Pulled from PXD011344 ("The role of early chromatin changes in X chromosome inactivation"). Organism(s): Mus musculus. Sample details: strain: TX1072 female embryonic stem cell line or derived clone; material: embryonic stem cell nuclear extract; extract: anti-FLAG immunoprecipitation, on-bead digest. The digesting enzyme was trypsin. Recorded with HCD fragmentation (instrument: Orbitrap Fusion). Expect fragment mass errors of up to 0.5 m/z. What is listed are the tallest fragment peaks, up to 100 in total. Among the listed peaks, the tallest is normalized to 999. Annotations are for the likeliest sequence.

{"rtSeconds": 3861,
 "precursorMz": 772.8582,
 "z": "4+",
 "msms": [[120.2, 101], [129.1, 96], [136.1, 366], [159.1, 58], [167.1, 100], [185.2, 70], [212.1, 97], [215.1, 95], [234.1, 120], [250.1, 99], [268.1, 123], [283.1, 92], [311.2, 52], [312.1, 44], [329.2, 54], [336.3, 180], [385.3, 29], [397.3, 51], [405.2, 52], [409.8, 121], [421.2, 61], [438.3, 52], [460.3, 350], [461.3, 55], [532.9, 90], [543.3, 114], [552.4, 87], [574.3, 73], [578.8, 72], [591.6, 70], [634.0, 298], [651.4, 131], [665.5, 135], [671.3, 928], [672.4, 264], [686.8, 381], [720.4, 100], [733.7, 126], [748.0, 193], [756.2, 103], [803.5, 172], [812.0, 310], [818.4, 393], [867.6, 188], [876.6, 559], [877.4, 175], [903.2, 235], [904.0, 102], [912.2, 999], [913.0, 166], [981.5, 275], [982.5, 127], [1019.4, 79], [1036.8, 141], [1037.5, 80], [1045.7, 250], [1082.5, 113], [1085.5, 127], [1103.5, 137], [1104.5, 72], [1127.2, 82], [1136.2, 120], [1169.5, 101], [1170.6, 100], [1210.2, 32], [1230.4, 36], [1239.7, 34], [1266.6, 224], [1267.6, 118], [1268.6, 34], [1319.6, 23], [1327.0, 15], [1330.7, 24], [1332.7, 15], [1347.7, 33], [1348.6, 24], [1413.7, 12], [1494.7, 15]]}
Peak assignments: immonium F at 120.2, y1-H2O at 129.1, immonium Y at 136.1, a2 at 215.1, y2 at 234.1, y6++ at 336.3, b4-H2O at 397.3, y7++ at 409.8, y4 at 460.3, y4 isotope at 461.3, b11++ at 552.4, y5 at 574.3, y11++ at 634.0, y6 at 671.3, y6 isotope at 672.4, b7-H2O at 720.4, b14++ at 748.0, b15++ at 812.0, y7 at 818.4, b16-H2O++ at 867.6, b16++ at 876.6, b17++ at 912.2, y8 at 981.5, y8 isotope at 982.5, b20-H2O++ at 1045.7, y9 at 1082.5, b11-H2O at 1085.5, b11 at 1103.5, b11 isotope at 1104.5, b21-H2O++ at 1127.2, b21++ at 1136.2, y10 at 1169.5, y11 at 1266.6, y11 isotope at 1267.6, b13-NH3 at 1330.7, b13 at 1347.7, b13 isotope at 1348.6, b14 at 1494.7
Peptide candidates: {"ELGDVSHGGHNPFFQEAPSTYFPNPESK": "high, 99%"}
Modifications: none
Elemental formula: C139H194N36O45
Mass error: +1.2 ppm
Share of listed intensity explained: 68%
Bonds covered: 14 of 27
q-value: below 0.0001
Protein match: NEDD4-binding protein 2-like 2 (N4bp2, F8VQG7)
Order not fixed by the main ion series: E1-N11, P12-F13, P25-E26, S27-K28